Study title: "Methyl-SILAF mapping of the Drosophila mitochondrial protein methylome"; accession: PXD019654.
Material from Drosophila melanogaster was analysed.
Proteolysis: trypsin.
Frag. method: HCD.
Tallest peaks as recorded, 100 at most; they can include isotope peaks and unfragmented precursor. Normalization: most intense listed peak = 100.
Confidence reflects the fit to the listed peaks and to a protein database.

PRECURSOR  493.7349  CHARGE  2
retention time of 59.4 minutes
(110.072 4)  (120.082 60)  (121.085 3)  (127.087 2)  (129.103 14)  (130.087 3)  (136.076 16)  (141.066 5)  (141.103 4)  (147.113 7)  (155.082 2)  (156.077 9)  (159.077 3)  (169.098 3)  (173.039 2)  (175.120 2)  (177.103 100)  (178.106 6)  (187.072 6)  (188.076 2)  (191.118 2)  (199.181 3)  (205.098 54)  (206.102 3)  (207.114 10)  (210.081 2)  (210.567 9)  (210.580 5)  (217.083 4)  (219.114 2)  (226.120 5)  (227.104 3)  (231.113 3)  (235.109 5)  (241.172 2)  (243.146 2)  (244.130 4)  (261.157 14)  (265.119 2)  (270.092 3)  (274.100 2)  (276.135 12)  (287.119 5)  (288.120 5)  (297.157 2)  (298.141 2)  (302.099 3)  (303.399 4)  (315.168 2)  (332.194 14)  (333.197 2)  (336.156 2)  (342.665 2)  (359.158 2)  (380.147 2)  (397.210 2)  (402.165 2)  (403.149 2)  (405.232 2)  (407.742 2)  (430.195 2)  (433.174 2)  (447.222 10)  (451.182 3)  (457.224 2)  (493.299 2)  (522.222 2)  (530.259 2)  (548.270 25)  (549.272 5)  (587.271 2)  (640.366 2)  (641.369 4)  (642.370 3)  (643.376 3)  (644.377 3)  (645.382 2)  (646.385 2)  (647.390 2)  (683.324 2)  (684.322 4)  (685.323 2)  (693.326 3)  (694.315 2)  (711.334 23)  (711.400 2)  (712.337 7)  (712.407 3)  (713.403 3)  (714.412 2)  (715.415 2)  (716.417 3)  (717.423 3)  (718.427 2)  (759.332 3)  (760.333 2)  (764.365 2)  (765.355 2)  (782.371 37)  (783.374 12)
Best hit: GFAYTDANK
Confidence in the match: confident
Other possibilities: none
PTMs: none
Elemental formula: C44H63N11O15
Calculated monoisotopic mass: 985.4505 Da
Error: +4.8 ppm
Bonds covered: 7 of 8
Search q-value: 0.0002
Protein: Cytochrome c-2 (Cyt-c-p, P84029)
Residues: 50-58
Cleavage: one end was not made by the enzyme
Order not shown by the fragments: G1-F2
Peak annotations: y1 = 147.113; y2 = 261.157; y3 = 332.194; y4 = 447.222; y5 = 548.270; y6 = 711.334; y7 = 782.371; b2 = 205.098; b3 = 276.135; y1-18 = 129.103; y1-17 = 130.087; y2-18 = 243.146; y2-17 = 244.130; y3-17 = 315.168; y4-17 = 430.195; y5-18 = 530.259; y6-18 = 693.326; y7-18 = 764.365; a2 = 177.103; internal-DA-28 = 159.077; internal-DA = 187.072; internal-FA-28 = 191.118; internal-AY-28 = 207.114; internal-TD = 217.083; internal-FA = 219.114; internal-AY = 235.109; internal-YT = 265.119; internal-TDA = 288.120; internal-AYT = 336.156; internal-YTD = 380.147; internal-TDAN = 402.165; internal-AYTD = 451.182; immonium F = 120.082; immonium Y = 136.076; immonium F iso1 = 121.085; a2 iso1 = 178.106; internal-DA iso1 = 188.076; b2 iso1 = 206.102; y3 iso1 = 333.197; y5 iso1 = 549.272; y6 iso1 = 712.337; y7 iso1 = 783.374